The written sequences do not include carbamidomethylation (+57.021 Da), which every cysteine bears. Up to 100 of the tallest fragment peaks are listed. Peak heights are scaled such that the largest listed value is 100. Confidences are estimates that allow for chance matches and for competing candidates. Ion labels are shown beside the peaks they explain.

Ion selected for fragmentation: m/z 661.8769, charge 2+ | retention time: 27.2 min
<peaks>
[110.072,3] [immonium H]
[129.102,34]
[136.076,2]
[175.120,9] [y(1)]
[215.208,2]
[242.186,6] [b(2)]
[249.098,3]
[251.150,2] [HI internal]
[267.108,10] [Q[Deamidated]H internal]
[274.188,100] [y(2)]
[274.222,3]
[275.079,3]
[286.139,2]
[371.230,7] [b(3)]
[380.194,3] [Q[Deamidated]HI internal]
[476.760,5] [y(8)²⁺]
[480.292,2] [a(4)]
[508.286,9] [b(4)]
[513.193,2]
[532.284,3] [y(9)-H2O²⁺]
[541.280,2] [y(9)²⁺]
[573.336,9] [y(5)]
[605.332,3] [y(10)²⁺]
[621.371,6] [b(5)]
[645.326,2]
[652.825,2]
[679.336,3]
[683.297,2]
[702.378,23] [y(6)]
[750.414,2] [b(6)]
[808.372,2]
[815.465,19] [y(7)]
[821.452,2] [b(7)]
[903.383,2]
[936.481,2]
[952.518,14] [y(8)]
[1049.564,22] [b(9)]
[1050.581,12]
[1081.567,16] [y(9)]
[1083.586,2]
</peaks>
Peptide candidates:
#1 LKQ[Deamidated]HIEAIDVR [0.99]
Mods: deamidation on Q3
Precursor mass error: +2.9 ppm
Explained intensity: 78%
Bonds covered: 9 of 10
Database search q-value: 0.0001
Protein: Apolipoprotein B-100 (APOB, P04114)
Location: 2285-2295
Taxon: Homo sapiens

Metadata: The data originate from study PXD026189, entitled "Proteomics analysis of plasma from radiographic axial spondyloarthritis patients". The sample comes from Homo sapiens. Sample conditions: material: depleted plasma; treatment: adalimumab; clinical group: axial spondyloarthritis, non-responder. Protease: trypsin. Analysis was carried out on Q Exactive HF.